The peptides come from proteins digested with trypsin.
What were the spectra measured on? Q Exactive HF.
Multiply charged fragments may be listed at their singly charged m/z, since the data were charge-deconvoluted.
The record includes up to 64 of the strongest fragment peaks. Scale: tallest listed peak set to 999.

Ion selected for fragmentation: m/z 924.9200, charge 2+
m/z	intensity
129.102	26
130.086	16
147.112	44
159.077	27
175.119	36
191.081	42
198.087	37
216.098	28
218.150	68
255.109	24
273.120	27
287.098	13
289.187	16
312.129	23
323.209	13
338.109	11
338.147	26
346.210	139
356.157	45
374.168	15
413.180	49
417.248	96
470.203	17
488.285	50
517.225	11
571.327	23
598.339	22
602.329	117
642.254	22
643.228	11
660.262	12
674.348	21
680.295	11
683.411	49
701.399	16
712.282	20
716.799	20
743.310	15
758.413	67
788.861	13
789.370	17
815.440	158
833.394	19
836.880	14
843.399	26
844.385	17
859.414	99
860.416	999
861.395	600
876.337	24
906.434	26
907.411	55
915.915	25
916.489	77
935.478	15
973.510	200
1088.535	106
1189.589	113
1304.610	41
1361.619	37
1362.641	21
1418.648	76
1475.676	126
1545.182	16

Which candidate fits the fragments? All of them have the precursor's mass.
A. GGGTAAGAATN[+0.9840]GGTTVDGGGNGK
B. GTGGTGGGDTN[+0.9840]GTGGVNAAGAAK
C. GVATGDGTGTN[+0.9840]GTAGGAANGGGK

Candidate B: GTGGTGGGDTN[+0.9840]GTGGVNAAGAAK.

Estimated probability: 99%
Marked peaks:
m/z 129.102: y1-H2O
m/z 130.086: y1-NH3
m/z 147.112: y1
m/z 159.077: b2
m/z 198.087: b3-H2O
m/z 216.098: b3
m/z 218.150: y2
m/z 255.109: b4-H2O
m/z 273.120: b4
m/z 287.098: int. GGGD
m/z 289.187: y3
m/z 346.210: y4
m/z 356.157: b5-H2O
m/z 374.168: b5
m/z 413.180: b6-H2O
m/z 417.248: y5
m/z 470.203: b7-H2O
m/z 488.285: y6
m/z 602.329: y7
m/z 642.254: b9-H2O
m/z 660.262: b9
m/z 701.399: y8
m/z 758.413: y9
m/z 788.861: y19²⁺
m/z 789.370: y19²⁺ 13C
m/z 815.440: y10
m/z 836.880: y21-H2O²⁺
m/z 876.337: b11
m/z 915.915: precursor-H2O²⁺
m/z 916.489: y11
m/z 973.510: y12
m/z 1088.535: y13
m/z 1189.589: y14
m/z 1304.610: y15
m/z 1361.619: y16
m/z 1418.648: y17
m/z 1475.676: y18